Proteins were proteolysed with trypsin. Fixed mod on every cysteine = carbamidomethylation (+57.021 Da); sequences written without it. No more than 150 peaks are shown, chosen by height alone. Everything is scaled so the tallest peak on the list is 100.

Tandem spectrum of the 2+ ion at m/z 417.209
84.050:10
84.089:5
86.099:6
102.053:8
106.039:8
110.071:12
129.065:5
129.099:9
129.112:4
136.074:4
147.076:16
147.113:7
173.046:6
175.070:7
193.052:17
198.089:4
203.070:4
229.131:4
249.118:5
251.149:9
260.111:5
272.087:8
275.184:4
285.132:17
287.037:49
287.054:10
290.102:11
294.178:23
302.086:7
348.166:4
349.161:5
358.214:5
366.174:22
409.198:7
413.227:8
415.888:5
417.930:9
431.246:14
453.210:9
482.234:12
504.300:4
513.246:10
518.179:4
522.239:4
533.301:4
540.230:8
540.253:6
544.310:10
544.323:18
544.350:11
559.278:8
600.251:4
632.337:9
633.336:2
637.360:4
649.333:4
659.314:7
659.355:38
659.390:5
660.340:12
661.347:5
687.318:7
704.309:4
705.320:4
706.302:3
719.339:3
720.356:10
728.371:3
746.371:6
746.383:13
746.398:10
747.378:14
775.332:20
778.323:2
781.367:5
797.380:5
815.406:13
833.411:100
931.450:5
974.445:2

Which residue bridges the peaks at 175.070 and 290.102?
A difference of 115.032 is observed; it matches aspartate (D), residue mass 115.027.

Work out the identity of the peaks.
147.11 [y(1) +K] | 294.18 [y(2) +F] | 431.25 [y(3) +H] | 544.32 [y(4) +I] | 659.36 [y(5) +D] | 746.38 [y(6) +S] | 175.07 [b(2) +SS] | 290.10 [b(3) +D] | 687.32 [b(6) +IHF] | 413.23 [y(3)-H2O] | 728.37 [y(6)-H2O] | 272.09 [b(3)-H2O] | 522.24 [b(5)-H2O] | 147.08 [a(2)] | 659.31 [a(6)] | 833.41 [parent] | 453.21 [int SDIH] | 513.25 [int DIHF] | 86.10 [immonium L/I] | 110.07 [immonium H]

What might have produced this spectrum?
1. SSDIHFK: very high